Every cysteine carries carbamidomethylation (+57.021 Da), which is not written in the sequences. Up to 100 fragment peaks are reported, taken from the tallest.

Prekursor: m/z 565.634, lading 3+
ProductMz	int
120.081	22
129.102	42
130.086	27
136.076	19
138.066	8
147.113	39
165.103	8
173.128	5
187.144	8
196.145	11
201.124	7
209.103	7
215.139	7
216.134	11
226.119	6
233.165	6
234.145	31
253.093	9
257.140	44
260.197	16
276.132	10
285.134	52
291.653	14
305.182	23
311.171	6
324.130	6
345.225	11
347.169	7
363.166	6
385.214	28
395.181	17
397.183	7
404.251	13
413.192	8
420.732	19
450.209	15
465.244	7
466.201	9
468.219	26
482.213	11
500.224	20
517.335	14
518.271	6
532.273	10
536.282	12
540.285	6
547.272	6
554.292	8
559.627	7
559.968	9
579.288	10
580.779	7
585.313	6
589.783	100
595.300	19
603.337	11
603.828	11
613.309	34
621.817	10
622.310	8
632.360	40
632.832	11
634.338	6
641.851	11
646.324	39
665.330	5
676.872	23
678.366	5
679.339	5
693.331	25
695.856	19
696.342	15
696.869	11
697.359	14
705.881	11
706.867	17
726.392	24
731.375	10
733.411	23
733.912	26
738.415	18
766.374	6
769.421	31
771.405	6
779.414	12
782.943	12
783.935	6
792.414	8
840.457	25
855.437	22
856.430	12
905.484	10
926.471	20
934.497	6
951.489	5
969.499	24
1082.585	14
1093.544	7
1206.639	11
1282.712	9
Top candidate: HFQSLLEAHDIVASK
Probability: 99%
Lower-ranked matches: none in contention
PTMs: none
Calculated monoisotopic mass: 1693.8788 Da
Matched intensity: 64%
Bond coverage: 14 of 14
Protein: Protein PALS2 (PALS2, Q9NZW5)
Species: Homo sapiens
Observed mass: 1693.880 Da
Fragment ions: 120.081 imm(F); 129.102 y1-H2O; 130.086 y1-NH3; 147.113 y1; 173.128 internal SL-CO; 201.124 internal SL; 209.103 internal AH; 216.134 y2-H2O; 234.145 y2; 253.093 internal HD; 257.140 a2; 276.132 internal FQ; 285.134 b2; 305.182 y3; 324.130 internal AHD; 363.166 internal FQS; 385.214 y7 2+; 395.181 b3-H2O; 404.251 y4; 413.192 b3; 420.732 y8 2+; 465.244 internal HDIV; 482.213 b4-H2O; 500.224 b4; 517.335 y5; 532.273 b9 2+; 559.627 prec-H2O 3+; 580.779 b10-H2O 2+; 585.313 a5; 589.783 b10 2+; 595.300 b5-H2O; 613.309 b5; 632.360 y6; 641.851 y12 2+; 646.324 b11 2+; 695.856 b12 2+; 705.881 y13 2+; 726.392 b6; 731.375 b13 2+; 766.374 b14-NH3 2+; 769.421 y7; 779.414 y14 2+; 840.457 y8; 855.437 b7; 926.471 b8; 951.489 y9-H2O; 969.499 y9; 1082.585 y10; 1282.712 y12

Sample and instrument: The sample material stems from Homo sapiens. Sample details: run type: fraction series; strain: Hep3B; material: cells; health: hepatocellular carcinoma; method: Q Exactive, data-dependent LC-MS/MS; fraction: fraction 10. Peptides were fragmented with HCD.